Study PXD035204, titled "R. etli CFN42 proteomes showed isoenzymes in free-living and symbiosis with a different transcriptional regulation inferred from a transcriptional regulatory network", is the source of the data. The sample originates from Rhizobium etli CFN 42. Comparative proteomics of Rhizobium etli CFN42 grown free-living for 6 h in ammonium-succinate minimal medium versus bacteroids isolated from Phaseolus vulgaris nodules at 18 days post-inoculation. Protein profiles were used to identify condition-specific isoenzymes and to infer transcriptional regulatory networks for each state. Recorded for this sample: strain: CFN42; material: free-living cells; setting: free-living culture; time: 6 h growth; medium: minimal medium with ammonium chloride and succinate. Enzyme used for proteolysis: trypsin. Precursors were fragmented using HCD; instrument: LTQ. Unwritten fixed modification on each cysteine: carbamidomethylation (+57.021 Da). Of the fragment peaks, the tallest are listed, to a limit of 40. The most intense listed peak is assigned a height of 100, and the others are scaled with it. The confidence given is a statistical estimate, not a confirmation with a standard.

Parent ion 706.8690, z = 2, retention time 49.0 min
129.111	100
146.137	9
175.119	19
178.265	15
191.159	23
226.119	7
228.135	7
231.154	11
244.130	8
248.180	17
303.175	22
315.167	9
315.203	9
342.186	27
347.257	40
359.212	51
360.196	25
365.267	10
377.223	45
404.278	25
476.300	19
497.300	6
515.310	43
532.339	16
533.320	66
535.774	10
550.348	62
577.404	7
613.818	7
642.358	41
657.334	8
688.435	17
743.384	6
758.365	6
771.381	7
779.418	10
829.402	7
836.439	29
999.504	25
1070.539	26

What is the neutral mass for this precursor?
That works out to 1411.723 Da: (m/z − 1.00728) × 2.

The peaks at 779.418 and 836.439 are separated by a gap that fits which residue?
For a gap of 57.021, the match is glycine (G), with residue mass 57.021.

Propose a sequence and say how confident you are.
VSGVAYGHPAEAVR, near certain, 99%

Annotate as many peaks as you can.
175.119: y1, 642.358: y6, 779.418: y7, 836.439: y8, 999.504: y9, 1070.539: y10, 535.774: y10++, 613.818: y12++, 657.334: y13++, 244.130: b3, 771.381: b8, 226.119: b3-H2O, 743.384: a8, 228.135: internal GVA, 315.167: internal SGVA

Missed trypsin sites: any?
Zero missed sites.

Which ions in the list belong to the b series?
b3 and b8.